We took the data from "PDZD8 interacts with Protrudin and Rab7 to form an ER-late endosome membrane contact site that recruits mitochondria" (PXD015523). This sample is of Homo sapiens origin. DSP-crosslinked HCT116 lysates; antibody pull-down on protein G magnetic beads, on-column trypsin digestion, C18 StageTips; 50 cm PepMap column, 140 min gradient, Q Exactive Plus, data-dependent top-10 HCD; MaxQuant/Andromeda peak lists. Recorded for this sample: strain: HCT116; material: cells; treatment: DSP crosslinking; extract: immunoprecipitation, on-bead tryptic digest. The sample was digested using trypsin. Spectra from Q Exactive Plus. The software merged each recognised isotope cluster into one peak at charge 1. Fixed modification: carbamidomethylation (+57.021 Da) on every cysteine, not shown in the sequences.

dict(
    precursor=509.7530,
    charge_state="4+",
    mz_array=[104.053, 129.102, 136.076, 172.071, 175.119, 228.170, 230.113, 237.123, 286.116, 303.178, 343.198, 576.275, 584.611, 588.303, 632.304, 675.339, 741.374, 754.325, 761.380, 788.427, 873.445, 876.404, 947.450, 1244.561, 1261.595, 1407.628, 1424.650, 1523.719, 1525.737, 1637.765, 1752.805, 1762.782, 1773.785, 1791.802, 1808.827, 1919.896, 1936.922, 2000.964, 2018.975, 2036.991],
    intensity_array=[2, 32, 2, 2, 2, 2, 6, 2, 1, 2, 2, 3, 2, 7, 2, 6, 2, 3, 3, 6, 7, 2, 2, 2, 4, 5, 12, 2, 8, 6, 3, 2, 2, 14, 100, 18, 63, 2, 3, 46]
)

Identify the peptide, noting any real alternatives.
VKGNNVYCLDRECRPR (99%)

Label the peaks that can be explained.
m/z 136.076: Imm-Y
m/z 172.071: int. GN
m/z 175.119: y1+
m/z 228.170: b2+
m/z 286.116: int. GNN
m/z 584.611: y13+++
m/z 588.303: y4+
m/z 873.445: y6+
m/z 876.404: y13++
m/z 1244.561: y9-NH3+
m/z 1261.595: y9+
m/z 1407.628: y10-NH3+
m/z 1424.650: y10+
m/z 1523.719: y11+
m/z 1637.765: y12+
m/z 1791.802: y14-NH3+
m/z 1808.827: y14+
m/z 1919.896: y15-NH3+
m/z 1936.922: y15+

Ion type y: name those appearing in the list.
y1, y4, y6, y9, y10, y11, y12, y13, y14 and y15.

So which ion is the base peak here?
m/z: 1808.827 | Ion: y14+ | Description: the last 14 residues (GNNVYCLDRECRPR), charge 1+

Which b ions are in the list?
b2.

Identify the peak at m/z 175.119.
The peak at m/z 175.119 is assigned to y1+, which represents the last residue (R), charge 1+.